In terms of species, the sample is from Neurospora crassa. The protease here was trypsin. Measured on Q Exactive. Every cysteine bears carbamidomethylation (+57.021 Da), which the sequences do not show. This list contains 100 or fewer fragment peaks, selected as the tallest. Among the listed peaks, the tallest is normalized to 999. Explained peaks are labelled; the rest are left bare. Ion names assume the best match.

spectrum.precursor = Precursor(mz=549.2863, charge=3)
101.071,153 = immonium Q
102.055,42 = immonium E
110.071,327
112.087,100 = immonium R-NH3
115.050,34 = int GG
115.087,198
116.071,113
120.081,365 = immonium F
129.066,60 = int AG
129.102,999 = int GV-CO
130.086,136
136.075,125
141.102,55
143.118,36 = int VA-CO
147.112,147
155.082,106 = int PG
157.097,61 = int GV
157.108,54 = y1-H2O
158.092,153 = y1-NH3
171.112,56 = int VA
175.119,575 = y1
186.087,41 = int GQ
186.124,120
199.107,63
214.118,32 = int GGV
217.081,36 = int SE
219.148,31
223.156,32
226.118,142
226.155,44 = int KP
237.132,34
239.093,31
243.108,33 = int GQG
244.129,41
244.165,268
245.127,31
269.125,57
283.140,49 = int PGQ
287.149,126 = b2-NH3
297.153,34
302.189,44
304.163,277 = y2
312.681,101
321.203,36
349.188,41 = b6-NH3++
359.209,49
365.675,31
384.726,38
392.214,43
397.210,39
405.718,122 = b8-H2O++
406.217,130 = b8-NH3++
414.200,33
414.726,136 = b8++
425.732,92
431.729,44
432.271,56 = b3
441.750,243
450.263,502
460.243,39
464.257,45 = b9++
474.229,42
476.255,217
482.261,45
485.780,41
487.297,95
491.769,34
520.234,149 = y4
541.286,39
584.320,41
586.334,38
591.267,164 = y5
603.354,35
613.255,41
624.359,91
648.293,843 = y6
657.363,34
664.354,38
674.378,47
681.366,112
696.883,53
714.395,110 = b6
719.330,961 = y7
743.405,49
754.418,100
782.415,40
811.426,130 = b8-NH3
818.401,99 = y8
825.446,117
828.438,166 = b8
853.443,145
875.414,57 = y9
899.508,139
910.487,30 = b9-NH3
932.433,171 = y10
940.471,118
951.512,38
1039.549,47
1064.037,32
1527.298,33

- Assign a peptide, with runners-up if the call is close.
  FRKPGQGGVAGASEER (confidence 99%)

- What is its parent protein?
  Pre-mRNA-splicing factor cwc15 (NCU00335, Q7RZM9), residues 36 to 51.

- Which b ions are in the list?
  b3, b6, b8 and b9.

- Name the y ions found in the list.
  y1, y2, y4, y5, y6, y7, y8, y9 and y10.

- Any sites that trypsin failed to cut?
  The enzyme failed to cut after R2, giving a count of 1.